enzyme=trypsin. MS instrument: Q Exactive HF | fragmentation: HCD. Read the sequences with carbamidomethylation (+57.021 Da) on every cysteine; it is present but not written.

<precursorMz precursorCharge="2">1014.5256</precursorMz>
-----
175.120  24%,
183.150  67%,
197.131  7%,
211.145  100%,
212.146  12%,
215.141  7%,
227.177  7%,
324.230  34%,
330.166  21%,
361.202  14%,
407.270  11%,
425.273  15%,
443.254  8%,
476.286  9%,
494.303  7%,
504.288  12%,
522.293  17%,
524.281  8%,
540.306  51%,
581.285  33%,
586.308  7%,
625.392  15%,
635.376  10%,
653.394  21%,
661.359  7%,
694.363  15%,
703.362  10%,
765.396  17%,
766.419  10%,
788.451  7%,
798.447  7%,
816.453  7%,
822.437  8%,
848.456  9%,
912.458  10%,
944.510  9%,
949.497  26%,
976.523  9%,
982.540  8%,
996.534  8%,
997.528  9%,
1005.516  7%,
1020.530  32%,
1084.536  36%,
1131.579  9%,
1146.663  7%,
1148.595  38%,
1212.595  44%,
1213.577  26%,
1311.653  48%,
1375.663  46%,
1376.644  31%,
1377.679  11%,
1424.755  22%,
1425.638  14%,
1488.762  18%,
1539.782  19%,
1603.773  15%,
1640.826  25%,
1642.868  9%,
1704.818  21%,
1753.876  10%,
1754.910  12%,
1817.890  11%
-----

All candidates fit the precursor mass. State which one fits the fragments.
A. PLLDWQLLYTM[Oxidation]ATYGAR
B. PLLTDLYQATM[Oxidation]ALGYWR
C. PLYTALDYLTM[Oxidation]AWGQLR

B
Matching b and y ions: 5 for A, 18 for B and 3 for C.

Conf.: almost certain, 99%
Explained peaks: 175.120 y1, 361.202 y2, 581.285 y4, 694.363 y5, 765.396 y6, 1084.536 y9, 1212.595 y10, 1375.663 y11, 1603.773 y13, 1704.818 y14, 1817.890 y15, 211.145 b2, 324.230 b3, 425.273 b4, 540.306 b5, 653.394 b6, 816.453 b7, 944.510 b8, 949.497 y8-CH4SO, 1020.530 y9-CH4SO, 1148.595 y10-CH4SO, 1311.653 y11-CH4SO, 407.270 b4-H2O, 522.293 b5-H2O, 635.376 b6-H2O, 798.447 b7-H2O, 997.528 b9-H2O, 183.150 a2, 625.392 a6, 1005.516 precursor-H2O++, 197.131 internal LT-H2O, 215.141 internal LT, 227.177 internal LL, 330.166 internal LTD, 443.254 internal LLTD